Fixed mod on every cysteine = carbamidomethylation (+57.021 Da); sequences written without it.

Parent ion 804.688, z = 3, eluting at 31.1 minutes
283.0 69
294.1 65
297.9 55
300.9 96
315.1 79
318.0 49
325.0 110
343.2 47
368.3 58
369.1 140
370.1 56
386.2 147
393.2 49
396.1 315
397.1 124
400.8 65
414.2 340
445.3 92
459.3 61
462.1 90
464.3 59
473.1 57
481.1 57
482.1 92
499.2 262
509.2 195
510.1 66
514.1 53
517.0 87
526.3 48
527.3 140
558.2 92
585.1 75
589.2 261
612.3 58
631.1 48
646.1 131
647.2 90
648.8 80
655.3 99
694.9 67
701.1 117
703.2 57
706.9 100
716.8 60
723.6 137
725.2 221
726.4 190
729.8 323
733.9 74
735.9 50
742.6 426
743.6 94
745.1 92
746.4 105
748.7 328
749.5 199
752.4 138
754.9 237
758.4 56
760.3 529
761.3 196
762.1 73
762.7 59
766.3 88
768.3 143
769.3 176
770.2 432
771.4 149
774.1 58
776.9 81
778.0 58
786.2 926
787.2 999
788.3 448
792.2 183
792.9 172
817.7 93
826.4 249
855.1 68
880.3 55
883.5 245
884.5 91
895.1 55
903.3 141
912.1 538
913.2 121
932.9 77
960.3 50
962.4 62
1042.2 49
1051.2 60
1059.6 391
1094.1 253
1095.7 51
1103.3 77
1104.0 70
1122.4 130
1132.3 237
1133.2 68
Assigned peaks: [(787.2, "y17^2+"), (912.1, "b19^2+"), (760.3, "y9"), (1059.6, "b22^2+"), (729.8, "y16^2+"), (589.2, "y6"), (1094.1, "b23-H2O^2+"), (826.4, "b16^2+"), (883.5, "b18^2+"), (761.3, "y9 isotope"), (752.4, "b7"), (646.1, "y7"), (706.9, "b22^3+"), (655.3, "b6"), (294.1, "y3"), (703.2, "y8")]
Matches: {"ETSLHSPSNTSASHSQGGGPPTSGM selected as M+1": "probable"}
Bonds covered: 9 of 24; Measured neutral mass: 2411.042 Da (M+1 peak)

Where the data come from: The digestion used trypsin. Fragmentation was carried out by CID. MS2 resolution: low (0.5 m/z tolerance).